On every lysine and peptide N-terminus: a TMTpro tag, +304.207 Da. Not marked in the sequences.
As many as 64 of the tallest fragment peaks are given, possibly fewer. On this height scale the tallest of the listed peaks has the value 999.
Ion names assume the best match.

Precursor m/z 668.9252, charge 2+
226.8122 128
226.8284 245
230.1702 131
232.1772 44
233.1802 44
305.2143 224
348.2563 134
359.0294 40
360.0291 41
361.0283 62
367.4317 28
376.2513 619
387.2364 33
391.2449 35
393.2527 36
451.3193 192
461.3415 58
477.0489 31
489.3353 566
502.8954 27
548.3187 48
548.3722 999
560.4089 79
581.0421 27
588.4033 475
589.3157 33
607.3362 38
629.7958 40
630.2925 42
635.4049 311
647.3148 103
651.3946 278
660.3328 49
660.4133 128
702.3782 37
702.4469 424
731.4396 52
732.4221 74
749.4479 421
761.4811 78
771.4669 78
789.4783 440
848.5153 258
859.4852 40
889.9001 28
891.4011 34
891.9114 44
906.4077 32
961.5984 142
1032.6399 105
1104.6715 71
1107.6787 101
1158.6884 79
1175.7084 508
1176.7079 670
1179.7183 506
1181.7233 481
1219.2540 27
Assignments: 451.3193 y1, 548.3722 y2, 635.4049 y3, 749.4479 y4, 848.5153 y5, 961.5984 y6, 376.2513 b1, 489.3353 b2, 588.4033 b3, 702.4469 b4, 789.4783 b5, 731.4396 y4-H2O, 732.4221 y4-NH3, 771.4669 b5-H2O, 348.2563 a1, 461.3415 a2, 560.4089 a3, 761.4811 a5, 660.4133 precursor-NH3++, 305.2143 intact tag
Assignment: ALVNSPK [99%]
Molecular formula: C48[13C]14H107N11[15N]4O16
Theoretical neutral mass: 1335.8371 Da
Precursor mass error: -1.0 ppm
Bond coverage: 6 of 6
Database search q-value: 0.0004
From protein: ABC-type nitrate transporter, ATP-binding protein (nrtC, Q6MLI7)
Observed mass: 1335.836 Da
Order not fixed by the main ion series: none

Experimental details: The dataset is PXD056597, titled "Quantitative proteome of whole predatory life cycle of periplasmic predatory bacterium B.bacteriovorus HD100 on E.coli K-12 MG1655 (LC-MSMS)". The sample was obtained from Bdellovibrio bacteriovorus HD100. Conditions of this sample: strain: HD100 and K-12 MG1655; material: cell pellet; genotype: wild type; medium: Ca/HEPES buffer. Digestion of the proteins employed trypsin. These spectra were measured on Orbitrap Fusion Lumos.